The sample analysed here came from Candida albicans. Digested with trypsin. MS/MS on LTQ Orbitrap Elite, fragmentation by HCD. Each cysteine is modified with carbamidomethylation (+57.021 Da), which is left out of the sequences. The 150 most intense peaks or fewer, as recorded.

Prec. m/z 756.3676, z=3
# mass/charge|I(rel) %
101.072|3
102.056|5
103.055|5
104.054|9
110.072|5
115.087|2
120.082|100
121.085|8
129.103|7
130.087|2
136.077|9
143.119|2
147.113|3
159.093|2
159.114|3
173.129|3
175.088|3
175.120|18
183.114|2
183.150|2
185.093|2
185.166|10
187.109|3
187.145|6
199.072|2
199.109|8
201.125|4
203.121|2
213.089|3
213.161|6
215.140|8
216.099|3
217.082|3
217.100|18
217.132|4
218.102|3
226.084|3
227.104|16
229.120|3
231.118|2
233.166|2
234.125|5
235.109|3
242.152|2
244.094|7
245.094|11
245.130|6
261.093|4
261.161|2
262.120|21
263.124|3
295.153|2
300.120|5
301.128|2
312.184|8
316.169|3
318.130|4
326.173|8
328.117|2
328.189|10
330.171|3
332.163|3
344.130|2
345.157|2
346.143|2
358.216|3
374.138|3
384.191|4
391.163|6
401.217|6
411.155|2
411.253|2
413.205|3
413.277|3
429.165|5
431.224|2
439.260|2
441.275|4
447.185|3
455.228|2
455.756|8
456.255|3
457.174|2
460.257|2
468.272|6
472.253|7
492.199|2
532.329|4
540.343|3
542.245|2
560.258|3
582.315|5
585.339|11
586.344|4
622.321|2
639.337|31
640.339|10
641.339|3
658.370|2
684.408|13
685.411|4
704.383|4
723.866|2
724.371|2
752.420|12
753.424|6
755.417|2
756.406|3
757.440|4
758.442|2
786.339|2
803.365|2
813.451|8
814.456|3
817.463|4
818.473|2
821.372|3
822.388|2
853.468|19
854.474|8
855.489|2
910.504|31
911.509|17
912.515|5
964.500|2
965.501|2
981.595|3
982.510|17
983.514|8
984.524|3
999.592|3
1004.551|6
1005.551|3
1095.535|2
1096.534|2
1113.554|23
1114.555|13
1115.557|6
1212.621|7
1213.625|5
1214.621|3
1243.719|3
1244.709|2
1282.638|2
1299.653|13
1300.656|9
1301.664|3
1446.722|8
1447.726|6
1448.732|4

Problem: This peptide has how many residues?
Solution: 20 residues in total.

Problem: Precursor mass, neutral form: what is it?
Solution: Multiplying (m/z − 1.00728) by 3 gives a neutral mass of 2266.081 Da.

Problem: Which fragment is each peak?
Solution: y1 (175.120); y3 (411.253); y4 (468.272); y5 (582.315); y6 (639.337); y7 (752.420); y8 (853.468); y9 (982.510); y10 (1113.554); y11 (1212.621); y12 (1299.653); y13 (1446.722); y13^2 (723.866); b2 (262.120); b3 (391.163); b7 (821.372); y2-NH3 (295.153); y9-H2O (964.500); y10-H2O (1095.535); y12-NH3 (1282.638); b2-NH3 (245.094); b3-NH3 (374.138); b7-H2O (803.365); a2 (234.125); int. SV-CO (159.114); int. SV (187.109); int. TL-CO (187.145); int. TD-H2O (199.072); int. VM-CO (203.121); int. TL (215.140); int. NE-CO (216.099); int. TD (217.082); int. FS-H2O (217.100); int. NE-H2O (226.084); int. VM (231.118); int. LF-CO (233.166); int. FS (235.109); int. NE (244.094); int. ME (261.093); int. LF (261.161); int. TDT-H2O (300.120); int. TDT (318.130); Imm-E (102.056); Imm-M (104.054); Imm-H (110.072); Imm-F (120.082); Imm-F 13C (121.085); int. FS-H2O 13C (218.102); b2 13C (263.124); y6 13C (640.339); y6 13C2 (641.339); y13^2 13C (724.371); y7 13C (753.424); y8 13C (854.474); y9-H2O 13C (965.501); y9 13C (983.514); y9 13C2 (984.524); y10-H2O 13C (1096.534); y10 13C (1114.555); y10 13C2 (1115.557); y11 13C (1213.625); y11 13C2 (1214.621); y12 13C (1300.656); y12 13C2 (1301.664); y13 13C (1447.726); y13 13C2 (1448.732)

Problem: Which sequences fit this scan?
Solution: FNETDTLFSVMETLGNGVHR (prob. 0.99)
Likely interfering peptide: VLDLVKPFSPFLPEVIAPER [z=3] - b2 (213.161); b3 (328.189); y3 (401.217); b4 (441.275); y4 (472.253); b5 (540.343); y5 (585.339); y6 (684.408); y7 (813.451); y8 (910.504); b9 (999.592); b11 (1243.719)